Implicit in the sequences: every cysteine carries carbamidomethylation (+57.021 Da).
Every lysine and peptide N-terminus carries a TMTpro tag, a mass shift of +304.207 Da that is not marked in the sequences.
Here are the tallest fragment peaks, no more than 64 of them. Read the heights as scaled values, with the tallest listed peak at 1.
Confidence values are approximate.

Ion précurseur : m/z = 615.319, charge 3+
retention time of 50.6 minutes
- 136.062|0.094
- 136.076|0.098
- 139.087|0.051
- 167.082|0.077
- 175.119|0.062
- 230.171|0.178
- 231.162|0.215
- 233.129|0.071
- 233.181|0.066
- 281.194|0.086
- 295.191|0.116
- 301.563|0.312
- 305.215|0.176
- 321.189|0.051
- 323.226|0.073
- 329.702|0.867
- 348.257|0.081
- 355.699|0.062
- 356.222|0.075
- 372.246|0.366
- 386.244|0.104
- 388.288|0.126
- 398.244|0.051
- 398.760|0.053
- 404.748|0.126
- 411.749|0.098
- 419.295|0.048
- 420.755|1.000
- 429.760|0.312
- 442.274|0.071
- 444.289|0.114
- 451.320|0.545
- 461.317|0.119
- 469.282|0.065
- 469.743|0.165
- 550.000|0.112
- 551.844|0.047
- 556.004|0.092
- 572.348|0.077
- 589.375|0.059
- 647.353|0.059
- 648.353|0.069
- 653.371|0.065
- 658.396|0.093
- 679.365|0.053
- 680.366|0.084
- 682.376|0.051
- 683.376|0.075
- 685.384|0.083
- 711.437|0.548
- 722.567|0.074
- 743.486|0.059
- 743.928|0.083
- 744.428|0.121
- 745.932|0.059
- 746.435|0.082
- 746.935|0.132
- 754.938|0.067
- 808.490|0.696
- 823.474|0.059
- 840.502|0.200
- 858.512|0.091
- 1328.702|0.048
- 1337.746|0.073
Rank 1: RQS[Phospho]IS[Phospho]PPYK 0.99
Intensity explained: 43% | Bond coverage: 5 of 8 | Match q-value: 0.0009 | Protein: Cyclin-dependent kinase 12 (Cdk12, Q14AX6) | Species: Mus musculus | Neutral mass: 1842.935 Da | Residues the ladder does not order: S3-S5, P7-Y8
Assigned peaks: 136.076 is Imm-Y; 231.162 is b1²⁺; 295.191 is b2²⁺; 305.215 is intact tag; 329.702 is b3-H3PO4²⁺; 356.222 is y3²⁺; 386.244 is b4-H3PO4²⁺; 404.748 is y4²⁺; 451.320 is y1; 461.317 is b1; 469.743 is b5-H3PO4²⁺; 572.348 is b2-NH3; 589.375 is b2; 658.396 is b3-H3PO4; 711.437 is y3; 808.490 is y4

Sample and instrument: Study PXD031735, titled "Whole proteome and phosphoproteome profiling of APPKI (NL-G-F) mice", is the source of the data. Sample origin: Mus musculus. Sample details: material: brain. Protease for the digest: trypsin. These are HCD spectra acquired on Q Exactive HF.